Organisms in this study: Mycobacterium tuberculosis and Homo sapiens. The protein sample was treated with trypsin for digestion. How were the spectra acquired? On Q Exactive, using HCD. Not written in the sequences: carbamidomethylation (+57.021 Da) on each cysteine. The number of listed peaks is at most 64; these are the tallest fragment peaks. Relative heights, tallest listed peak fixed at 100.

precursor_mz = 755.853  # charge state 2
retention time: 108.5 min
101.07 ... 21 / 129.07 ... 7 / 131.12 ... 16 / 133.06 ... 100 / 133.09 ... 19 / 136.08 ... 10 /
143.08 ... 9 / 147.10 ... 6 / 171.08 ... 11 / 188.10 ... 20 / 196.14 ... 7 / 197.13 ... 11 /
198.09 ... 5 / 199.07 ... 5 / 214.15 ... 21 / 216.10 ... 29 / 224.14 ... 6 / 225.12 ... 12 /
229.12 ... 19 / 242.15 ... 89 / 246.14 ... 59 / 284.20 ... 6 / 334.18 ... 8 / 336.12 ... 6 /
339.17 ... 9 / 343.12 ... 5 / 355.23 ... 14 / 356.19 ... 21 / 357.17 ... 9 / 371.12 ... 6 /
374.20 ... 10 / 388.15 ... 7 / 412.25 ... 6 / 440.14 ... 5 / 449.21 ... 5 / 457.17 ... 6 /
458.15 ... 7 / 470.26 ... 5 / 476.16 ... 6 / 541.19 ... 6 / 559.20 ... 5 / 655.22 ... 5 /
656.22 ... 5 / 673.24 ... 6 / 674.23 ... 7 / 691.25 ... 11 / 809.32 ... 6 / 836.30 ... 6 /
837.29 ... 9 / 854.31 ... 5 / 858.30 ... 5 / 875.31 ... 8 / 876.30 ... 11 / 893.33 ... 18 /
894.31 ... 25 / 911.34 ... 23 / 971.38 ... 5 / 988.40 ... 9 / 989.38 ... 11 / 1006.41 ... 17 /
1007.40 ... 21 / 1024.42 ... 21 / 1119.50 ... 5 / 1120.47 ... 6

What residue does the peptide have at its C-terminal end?
Asparagine (N)

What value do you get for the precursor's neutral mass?
The neutral mass is 1509.691 Da, from (m/z − 1.00728) × 2.

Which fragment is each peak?
- y1 +N, 133.06
- y2 +I, 246.14
- y3 +Q, 374.20
- b2 +NT, 216.10
- b4 +DG, 388.15
- b7 +STD, 691.25
- b8 +Y, 854.31
- b9 +G, 911.34
- b10 +I, 1024.42
- y2-17, 229.12
- y3-18, 356.19
- y3-17, 357.17
- y4-17, 470.26
- b2-18, 198.09
- b2-17, 199.07
- b4-17, 371.12
- b5-18, 457.17
- b5-17, 458.15
- b6-17, 559.20
- b7-18, 673.24
- b7-17, 674.23
- b8-18, 836.30
- b8-17, 837.29
- b9-18, 893.33
- b9-17, 894.31
- b10-18, 1006.41
- b10-17, 1007.40
- b11-18, 1119.50
- b11-17, 1120.47
- a2, 188.10
- internal LQ-28, 214.15
- internal LQ, 242.15
- internal GIL, 284.20
- internal YGI, 334.18
- internal DYG, 336.12
- internal ILQ, 355.23
- internal GILQ, 412.25
- imm Q, 101.07
- imm Y, 136.08

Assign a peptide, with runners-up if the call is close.
NTDGSTDYGILQIN
Assignment confidence: firm, 99%